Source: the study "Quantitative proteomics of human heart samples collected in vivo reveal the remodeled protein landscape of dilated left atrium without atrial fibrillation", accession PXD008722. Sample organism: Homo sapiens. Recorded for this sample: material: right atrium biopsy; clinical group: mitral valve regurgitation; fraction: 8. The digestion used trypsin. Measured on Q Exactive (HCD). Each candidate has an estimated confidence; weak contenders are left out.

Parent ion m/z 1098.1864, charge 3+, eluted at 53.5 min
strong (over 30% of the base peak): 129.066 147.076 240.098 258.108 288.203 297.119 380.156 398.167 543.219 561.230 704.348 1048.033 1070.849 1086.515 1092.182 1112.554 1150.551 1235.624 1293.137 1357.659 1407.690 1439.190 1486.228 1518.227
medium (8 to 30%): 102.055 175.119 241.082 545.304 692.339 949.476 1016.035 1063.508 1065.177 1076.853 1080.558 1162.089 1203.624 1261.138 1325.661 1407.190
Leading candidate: EQGTYEDFVEGLRVFDKESNGTVM[Oxidation]GAELR 0.99
Error: +0.6 ppm
Matched intensity: 82%
Backbone bonds with an ion: 15 of 28
Protein match: Myosin light chain 4 (MYL4, P12829)
Location: 128-156
Precursor neutral mass: 3291.537 Da
Order not shown by the fragments: E1-Q2, G3-T4, G11-D16, K17-E18, S19-N20, G21-V23, G25-E27
Peak labels: 175.119 y1 | 288.203 y2 | 545.304 y5 | 692.339 y6 | 949.476 y9 | 1150.551 y11 | 1407.690 y13 | 704.348 y13++ | 1048.033 y19++ | 1112.554 y20++ | 1162.089 y21++ | 1235.624 y22++ | 1293.137 y23++ | 1357.659 y24++ | 1439.190 y25++ | 1518.227 y27++ | 258.108 b2 | 1016.035 y19-CH4SO++ | 1080.558 y20-CH4SO++ | 1203.624 y22-CH4SO++ | 1261.138 y23-CH4SO++ | 1325.661 y24-CH4SO++ | 1407.190 y25-CH4SO++ | 1486.228 y27-CH4SO++ | 240.098 b2-H2O | 241.082 b2-NH3 | 297.119 b3-H2O | 398.167 b4-H2O | 561.230 b5-H2O | 102.055 a1 | 1076.853 prec-CH4SO+++ | 1092.182 prec-H2O+++ | 129.066 int GA